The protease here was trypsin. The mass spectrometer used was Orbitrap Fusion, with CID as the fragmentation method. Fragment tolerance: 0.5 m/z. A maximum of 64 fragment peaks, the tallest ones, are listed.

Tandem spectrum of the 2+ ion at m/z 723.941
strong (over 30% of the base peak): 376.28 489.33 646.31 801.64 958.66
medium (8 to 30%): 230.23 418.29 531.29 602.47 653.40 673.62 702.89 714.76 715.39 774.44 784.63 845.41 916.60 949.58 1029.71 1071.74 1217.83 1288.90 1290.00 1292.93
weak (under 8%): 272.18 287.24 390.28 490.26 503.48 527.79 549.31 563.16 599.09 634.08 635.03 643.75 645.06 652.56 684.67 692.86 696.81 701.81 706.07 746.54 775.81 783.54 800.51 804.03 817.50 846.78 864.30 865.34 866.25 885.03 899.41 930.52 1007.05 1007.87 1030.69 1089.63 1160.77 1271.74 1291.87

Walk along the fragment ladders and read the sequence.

The 2+ precursor ion, m/z 723.941, has neutral mass 1445.867 Da.

Stepping through the y ions from the C-terminus, beginning from water plus a proton (19.018):
y1 376.28: +357.26 = K(+229.16)
y2 489.33: +113.05 = L/I
y3 602.47: +113.14 = L/I
y4 673.62: +71.15 = A
y5 801.64: +128.02 = Q
y6 916.60: +114.96 = D
y7 1029.71: +113.11 = L/I
y8 1160.77: +131.06 = M
Mass difference, last y ion to MH+: 286.10 = G with the terminal +229.16

Reading from the N-terminal end, the b series starts at a proton (1.007):
b1 287.24: +286.23 = G with the terminal +229.16
b2 418.29: +131.05 = M
b3 531.29: +113.00 = L/I
b4 646.31: +115.02 = D
b5 774.44: +128.13 = Q
b6 845.41: +70.97 = A
b7 958.66: +113.25 = L/I
b8 1071.74: +113.08 = L/I
Going from the last b ion to the whole peptide (MH+ minus water): 357.12 = K(+229.16)

Peptide matched to the spectrum: [TMT6plex]-GMLDQAIIK[TMT6plex], computed mass 1445.868 Da. Telling L from I takes more than these masses.

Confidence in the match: 99%
Annotation: 376.28 -> y1, 489.33 -> y2, 602.47 -> y3, 673.62 -> y4, 801.64 -> y5, 916.60 -> y6, 1029.71 -> y7, 1160.77 -> y8, 287.24 -> b1, 418.29 -> b2, 531.29 -> b3, 646.31 -> b4, 774.44 -> b5, 845.41 -> b6, 958.66 -> b7, 1071.74 -> b8, 783.54 -> y5-H2O, 784.63 -> y5-NH3, 390.28 -> a2, 503.48 -> a3, 746.54 -> a5, 817.50 -> a6, 930.52 -> a7, 714.76 -> prec-H2O(2+), 490.26 -> y2 isotope, 1030.69 -> y7 isotope